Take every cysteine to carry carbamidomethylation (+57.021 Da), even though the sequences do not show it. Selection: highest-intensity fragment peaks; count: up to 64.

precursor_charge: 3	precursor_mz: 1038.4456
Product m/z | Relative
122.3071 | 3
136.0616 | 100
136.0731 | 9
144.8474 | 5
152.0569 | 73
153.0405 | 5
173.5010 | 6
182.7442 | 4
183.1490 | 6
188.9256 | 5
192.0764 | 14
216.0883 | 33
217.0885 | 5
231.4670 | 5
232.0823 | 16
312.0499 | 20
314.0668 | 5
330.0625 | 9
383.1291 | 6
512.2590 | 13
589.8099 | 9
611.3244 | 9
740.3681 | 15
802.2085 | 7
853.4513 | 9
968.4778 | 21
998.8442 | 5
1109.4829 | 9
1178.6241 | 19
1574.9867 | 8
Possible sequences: unidentified

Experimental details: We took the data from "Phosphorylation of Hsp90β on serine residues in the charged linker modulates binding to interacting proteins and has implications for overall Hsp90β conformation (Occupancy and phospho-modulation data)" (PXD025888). Organism(s): Homo sapiens. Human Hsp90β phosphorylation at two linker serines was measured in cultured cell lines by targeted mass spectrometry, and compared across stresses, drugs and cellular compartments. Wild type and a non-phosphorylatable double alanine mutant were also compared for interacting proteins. The instrument was Orbitrap Fusion.